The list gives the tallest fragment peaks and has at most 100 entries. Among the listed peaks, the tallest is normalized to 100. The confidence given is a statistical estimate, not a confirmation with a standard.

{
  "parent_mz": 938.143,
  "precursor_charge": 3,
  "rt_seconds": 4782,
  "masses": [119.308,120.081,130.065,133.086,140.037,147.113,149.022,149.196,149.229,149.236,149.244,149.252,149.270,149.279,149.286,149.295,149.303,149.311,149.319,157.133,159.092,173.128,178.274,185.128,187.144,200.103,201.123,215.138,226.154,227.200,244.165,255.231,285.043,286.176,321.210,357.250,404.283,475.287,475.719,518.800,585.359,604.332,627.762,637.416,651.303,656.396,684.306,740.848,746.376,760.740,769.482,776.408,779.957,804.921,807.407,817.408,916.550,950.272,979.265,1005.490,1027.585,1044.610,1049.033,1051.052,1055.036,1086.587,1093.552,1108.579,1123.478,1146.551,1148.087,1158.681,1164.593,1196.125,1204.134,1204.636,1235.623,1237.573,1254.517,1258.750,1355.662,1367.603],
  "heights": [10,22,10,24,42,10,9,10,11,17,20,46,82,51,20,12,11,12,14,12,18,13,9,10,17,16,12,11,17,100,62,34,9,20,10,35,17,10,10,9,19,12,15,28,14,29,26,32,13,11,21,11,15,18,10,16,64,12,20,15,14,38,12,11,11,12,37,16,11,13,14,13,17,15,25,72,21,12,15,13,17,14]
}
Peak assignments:
ion	m/z
y1	147.113
y2	244.165
y3	357.250
y5	585.359
y6	656.396
y7	769.482
y8	916.550
y9	1044.610
y11	1258.750
b2	185.128
b3	286.176
b6	651.303
y2-H2O	226.154
y9-NH3	1027.585
b7-H2O	746.376
b8-H2O	817.408
b10-H2O	1005.490
a2	157.133
immonium F	120.081
Match: ALTYSDLASTAEDSETLQFLADILPK (0.90)
Modifications: none
Molecular formula: C125H198N28O45
Calculated monoisotopic mass: 2811.4066 Da
Bond coverage: 12 of 25
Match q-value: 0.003
Source protein: Chromatin accessibility complex protein 1 (Chrac1, Q9JKP8)
Position in protein: 71-96
Residues the ladder does not order: A1-L2, Y4-D6, L7-E15, T16-L17, D22-I23

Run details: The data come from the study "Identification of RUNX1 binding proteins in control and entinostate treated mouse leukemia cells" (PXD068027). Derived from Mus musculus. The sample: strain: CM+ leukemia cells (Cbfb+/56M, Mx1-Cre+), mixed C57BL/6;129S background; material: leukemia cells, nuclear lysate; health: acute myeloid leukemia; treatment: vehicle (DMSO); time: 24 h; extract: anti-RUNX1 immunoprecipitation. Cleaved with trypsin. Setup: Orbitrap Fusion Lumos, HCD.